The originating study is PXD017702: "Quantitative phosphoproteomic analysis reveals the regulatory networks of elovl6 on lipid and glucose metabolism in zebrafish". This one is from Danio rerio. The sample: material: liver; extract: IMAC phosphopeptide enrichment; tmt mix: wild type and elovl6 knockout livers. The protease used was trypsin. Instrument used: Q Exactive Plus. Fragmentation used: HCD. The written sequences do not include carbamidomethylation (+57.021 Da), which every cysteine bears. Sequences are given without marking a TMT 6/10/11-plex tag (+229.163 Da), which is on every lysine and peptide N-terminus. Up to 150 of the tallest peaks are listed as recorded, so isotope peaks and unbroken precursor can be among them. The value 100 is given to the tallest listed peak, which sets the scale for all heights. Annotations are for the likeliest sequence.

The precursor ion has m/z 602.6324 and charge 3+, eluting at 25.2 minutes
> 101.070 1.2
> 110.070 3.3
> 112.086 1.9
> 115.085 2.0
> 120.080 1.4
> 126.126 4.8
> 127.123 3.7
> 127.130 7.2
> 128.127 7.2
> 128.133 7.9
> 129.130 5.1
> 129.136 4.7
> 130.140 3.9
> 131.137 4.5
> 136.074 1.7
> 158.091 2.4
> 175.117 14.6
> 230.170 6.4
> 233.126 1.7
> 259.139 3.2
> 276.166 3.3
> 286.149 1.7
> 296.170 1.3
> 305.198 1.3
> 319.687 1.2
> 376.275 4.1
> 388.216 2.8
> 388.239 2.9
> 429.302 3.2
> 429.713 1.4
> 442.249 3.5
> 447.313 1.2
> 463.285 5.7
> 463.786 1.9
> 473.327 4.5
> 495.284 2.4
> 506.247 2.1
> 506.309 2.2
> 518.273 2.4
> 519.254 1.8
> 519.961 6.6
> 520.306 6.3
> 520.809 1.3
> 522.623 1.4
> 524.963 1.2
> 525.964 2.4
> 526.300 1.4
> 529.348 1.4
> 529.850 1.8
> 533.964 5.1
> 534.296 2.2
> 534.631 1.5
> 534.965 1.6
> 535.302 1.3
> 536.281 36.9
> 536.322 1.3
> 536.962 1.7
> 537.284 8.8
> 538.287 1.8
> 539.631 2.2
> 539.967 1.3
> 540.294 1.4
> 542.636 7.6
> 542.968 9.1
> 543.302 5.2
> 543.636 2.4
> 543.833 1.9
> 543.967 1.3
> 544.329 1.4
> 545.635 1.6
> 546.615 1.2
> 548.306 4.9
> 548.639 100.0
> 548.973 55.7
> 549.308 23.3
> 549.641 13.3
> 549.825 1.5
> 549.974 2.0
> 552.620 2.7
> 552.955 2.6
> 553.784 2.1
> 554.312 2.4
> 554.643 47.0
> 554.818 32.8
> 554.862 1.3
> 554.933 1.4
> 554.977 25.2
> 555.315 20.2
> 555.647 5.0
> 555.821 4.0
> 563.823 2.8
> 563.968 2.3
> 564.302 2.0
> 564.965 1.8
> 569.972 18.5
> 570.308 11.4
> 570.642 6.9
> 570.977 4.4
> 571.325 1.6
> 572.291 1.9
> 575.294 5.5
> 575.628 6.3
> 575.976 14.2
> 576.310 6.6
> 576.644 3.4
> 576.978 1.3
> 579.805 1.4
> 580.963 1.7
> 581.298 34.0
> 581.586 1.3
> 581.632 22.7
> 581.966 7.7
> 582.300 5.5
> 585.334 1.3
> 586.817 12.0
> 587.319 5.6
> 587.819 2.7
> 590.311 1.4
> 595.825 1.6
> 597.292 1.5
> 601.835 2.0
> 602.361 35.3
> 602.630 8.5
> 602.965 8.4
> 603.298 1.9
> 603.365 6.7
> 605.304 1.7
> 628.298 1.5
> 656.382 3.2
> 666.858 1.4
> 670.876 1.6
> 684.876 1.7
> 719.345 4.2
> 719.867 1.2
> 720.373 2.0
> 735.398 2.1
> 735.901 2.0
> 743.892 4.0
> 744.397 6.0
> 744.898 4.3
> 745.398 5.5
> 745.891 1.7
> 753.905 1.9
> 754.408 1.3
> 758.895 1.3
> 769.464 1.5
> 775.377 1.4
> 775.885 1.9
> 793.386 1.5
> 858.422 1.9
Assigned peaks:
- y1+, 175.117
- y2+, 276.166
- y4+, 536.281
- b2+, 506.247
- b4+, 720.373
- b6++, 495.284
- y1-NH3+, 158.091
- y2-NH3+, 259.139
- y4-H2O+, 518.273
- y4-NH3+, 519.254
- y5-H3PO4+, 605.304
- y6-H3PO4+, 719.345
- b2-CH4SO+, 442.249
- b4-CH4SO+, 656.382
- b5-CH4SO+, 769.464
- b8-H3PO4++, 586.817
- precursor-H3PO4+++, 569.972
- precursor-CH4SO+++, 581.298
- precursor+++, 602.630
- imm(R-NH3), 112.086
- imm(Y), 136.074
- intact tag, 230.170
- reporter, 126.126
- reporter, 127.123
- reporter, 127.130
- reporter, 128.127
- reporter, 128.133
- reporter, 129.130
- reporter, 129.136
- reporter, 130.140
- reporter, 131.137
- y4+ M+1, 537.284
- y4+ M+2, 538.287
- precursor-H3PO4+++ M+1, 570.308
- precursor-H3PO4+++ M+2, 570.642
- precursor-H3PO4+++ M+3, 570.977
- precursor-CH4SO+++ M+1, 581.632
- precursor-CH4SO+++ M+2, 581.966
- precursor-CH4SO+++ M+3, 582.300
- b8-H3PO4++ M+1, 587.319
- b8-H3PO4++ M+2, 587.819
- precursor+++ M+1, 602.965
- precursor+++ M+2, 603.298
Assignment: M[+15.9949]EITIRNS[+79.9663]PYTR
Estimated probability: 99%
Elemental formula: C71[13C]4H126N20[15N]O26PS
Theoretical neutral mass: 1804.8746 Da
Mass error: +0.4 ppm
Order taken from the database: M1-E2, I3-T4, I5-R6, N7-S8, P9-Y10